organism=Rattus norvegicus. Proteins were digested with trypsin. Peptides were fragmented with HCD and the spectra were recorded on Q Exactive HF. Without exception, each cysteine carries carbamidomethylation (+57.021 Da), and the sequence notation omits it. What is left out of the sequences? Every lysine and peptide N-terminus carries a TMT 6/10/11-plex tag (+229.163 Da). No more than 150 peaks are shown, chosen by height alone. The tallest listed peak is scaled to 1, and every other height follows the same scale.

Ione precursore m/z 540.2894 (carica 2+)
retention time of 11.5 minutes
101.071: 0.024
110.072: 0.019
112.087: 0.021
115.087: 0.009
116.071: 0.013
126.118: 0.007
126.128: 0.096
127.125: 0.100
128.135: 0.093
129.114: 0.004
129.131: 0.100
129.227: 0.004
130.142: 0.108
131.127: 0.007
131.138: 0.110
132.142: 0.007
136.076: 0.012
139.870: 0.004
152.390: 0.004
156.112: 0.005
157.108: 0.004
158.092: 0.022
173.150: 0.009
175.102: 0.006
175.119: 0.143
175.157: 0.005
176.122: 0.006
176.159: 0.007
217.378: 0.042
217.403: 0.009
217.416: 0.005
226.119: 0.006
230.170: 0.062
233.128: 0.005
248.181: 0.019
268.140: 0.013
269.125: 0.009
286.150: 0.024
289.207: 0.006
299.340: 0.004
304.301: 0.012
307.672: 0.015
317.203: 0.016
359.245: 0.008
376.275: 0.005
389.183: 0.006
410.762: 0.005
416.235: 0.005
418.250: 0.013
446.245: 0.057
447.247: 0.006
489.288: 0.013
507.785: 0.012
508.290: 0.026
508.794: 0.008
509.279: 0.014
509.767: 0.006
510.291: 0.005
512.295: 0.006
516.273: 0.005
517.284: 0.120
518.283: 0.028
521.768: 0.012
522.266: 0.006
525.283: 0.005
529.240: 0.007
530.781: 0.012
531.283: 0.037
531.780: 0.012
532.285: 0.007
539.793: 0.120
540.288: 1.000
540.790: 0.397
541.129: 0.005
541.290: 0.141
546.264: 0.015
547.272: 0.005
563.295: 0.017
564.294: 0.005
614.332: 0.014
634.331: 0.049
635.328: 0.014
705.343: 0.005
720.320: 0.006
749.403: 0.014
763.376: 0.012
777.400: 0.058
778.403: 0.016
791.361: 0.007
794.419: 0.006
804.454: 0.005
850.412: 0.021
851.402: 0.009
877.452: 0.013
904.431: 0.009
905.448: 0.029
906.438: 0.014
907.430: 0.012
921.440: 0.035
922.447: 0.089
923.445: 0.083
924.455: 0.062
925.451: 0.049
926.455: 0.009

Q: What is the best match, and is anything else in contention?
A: SEAPYQR
Estimated confidence: high
Also possible: none found

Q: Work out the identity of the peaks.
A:
y1	175.12
y4	563.30
y5	634.33
y6	763.38
b1	317.20
b2	446.25
b3	517.28
b4	614.33
b5	777.40
y1-18	157.11
y1-17	158.09
y2-17	286.15
y4-17	546.26
a1	289.21
a2	418.25
a3	489.29
a5	749.40
precursor-18^2+	531.28
precursor^2+	540.29
PYQ internal	389.18
immonium Q	101.07
immonium R-17	112.09
immonium R	129.11
immonium Y	136.08
whole tag	230.17
reporter ion	126.12
reporter ion	126.13
reporter ion	127.13
reporter ion	128.14
reporter ion	129.13
reporter ion	130.14
reporter ion	131.14
reporter ion isotope	132.14
y1 isotope	176.12
b2 isotope	447.25
b3 isotope	518.28
precursor-18^2+ isotope	531.78
precursor-18^2+ 2nd isotope	532.29
precursor^2+ isotope	540.79
precursor^2+ 2nd isotope	541.29
y4-17 isotope	547.27
y4 isotope	564.29
b5 isotope	778.40